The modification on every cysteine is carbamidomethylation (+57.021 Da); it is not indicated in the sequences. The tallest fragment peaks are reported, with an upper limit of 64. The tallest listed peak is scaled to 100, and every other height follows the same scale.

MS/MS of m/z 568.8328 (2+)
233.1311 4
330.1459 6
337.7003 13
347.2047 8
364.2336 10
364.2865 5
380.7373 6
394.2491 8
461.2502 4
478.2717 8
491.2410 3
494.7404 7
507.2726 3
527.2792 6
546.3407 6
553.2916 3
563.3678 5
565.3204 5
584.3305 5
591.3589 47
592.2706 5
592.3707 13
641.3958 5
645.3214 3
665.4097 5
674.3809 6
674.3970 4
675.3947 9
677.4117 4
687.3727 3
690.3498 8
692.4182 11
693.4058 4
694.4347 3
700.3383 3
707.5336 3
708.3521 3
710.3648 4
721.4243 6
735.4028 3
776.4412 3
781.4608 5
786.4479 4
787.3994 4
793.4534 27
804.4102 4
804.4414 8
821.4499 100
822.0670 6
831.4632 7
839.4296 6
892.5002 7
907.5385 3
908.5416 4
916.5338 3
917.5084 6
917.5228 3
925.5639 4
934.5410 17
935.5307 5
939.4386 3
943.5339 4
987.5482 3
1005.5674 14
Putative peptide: LHLNLTELAL [99%]
Modifications: none | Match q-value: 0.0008 | Protein match: Nck-associated protein 1-like (NCKAP1L, P55160) | Position in protein: 679-688 | Taxon: Homo sapiens | Neutral mass: 1135.651 Da | Stretches of unproven order: L1-L3
Assigned peaks: b6-H2O²⁺ (337.7003), b3 (364.2336), b4-NH3 (461.2502), b4 (478.2717), a5 (563.3678), b5 (591.3589), y6-H2O (641.3958), b6-H2O (674.3970), b6-NH3 (675.3947), b6 (692.4182), a7 (793.4534), b7-NH3 (804.4102), b7 (821.4499), b8-H2O (916.5338), b8-NH3 (917.5084), b8 (934.5410), b9-H2O (987.5482), b9 (1005.5674)

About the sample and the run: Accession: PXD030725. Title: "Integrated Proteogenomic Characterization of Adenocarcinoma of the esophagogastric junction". This one is from Homo sapiens. Tissue ground under liquid nitrogen, lysed, TCA precipitated, trypsin digested; phosphopeptides enriched by IMAC; nanoElute reversed-phase gradient, timsTOF Pro in PASEF mode. The sample: material: esophagogastric junction tissue. Proteins were proteolysed with trypsin.